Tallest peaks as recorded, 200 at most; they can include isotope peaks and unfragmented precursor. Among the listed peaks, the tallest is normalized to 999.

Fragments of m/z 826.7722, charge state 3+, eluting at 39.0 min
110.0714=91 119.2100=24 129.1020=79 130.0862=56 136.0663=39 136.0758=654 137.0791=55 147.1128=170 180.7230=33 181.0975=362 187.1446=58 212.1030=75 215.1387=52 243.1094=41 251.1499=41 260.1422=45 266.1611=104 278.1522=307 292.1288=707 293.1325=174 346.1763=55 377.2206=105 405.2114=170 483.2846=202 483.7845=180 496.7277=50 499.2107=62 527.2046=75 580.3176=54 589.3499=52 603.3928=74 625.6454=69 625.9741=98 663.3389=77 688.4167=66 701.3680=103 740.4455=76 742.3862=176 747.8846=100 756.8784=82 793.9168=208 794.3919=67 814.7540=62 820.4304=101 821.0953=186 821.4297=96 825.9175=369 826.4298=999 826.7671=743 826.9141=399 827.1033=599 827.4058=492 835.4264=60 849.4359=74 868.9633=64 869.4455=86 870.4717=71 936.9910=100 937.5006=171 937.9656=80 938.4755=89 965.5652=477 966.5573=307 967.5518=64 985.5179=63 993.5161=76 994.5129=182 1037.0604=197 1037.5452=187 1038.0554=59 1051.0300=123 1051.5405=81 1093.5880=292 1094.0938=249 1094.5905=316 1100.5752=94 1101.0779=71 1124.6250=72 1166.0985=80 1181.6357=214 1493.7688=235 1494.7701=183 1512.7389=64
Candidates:
#1 YQLSIHKNPNTSEPQHLLVMK as its M+1 isotope | 90%
Mods: none; Calculated mass: 2476.2897 Da; Cleavages seen: 15 of 20; Protein match: Sodium/potassium-transporting ATPase subunit alpha-1 (ATP1A1, P05023); Position in protein: 488-508; Taxon: Homo sapiens; Neutral mass: 2477.295 Da (M+1 peak); Order taken from the database: Y1-Q2, P9-T11, S12-E13, P14-Q15
Interpreted peaks:
110.0714  imm H
129.1020  y1-H2O
130.0862  y1-NH3
136.0758  imm Y
137.0791  imm Y iso1
147.1128  y1
212.1030  int. NP
251.1499  int. IH
260.1422  y2-H2O
266.1611  int. HK
278.1522  y2
292.1288  b2
293.1325  b2 iso1
377.2206  y3
405.2114  b3
483.2846  y8 2+
483.7845  y8 2+ iso1
603.3928  y5
688.4167  int. PQHLLV
740.4455  y6
742.3862  b6
747.8846  b13-H2O 2+
756.8784  b13 2+
820.4304  precursor-H2O 3+
869.4455  b15 2+
870.4717  b7
936.9910  y16 2+
937.5006  y16 2+ iso1
937.9656  b16 2+
938.4755  b16 2+ iso1
965.5652  y8
993.5161  y17 2+
994.5129  b17 2+
1037.0604  y18 2+
1051.0300  b18 2+
1051.5405  b18 2+ iso1
1093.5880  y19 2+
1094.0938  y19 2+ iso1
1094.5905  y19 2+ iso2
1100.5752  b19 2+
1101.0779  b19 2+ iso1
1166.0985  b20 2+
1181.6357  y10
1493.7688  y13
1494.7701  y13 iso1
1512.7389  b13

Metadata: Taxon: Homo sapiens. The proteins were cleaved with trypsin. Acquired with HCD fragmentation.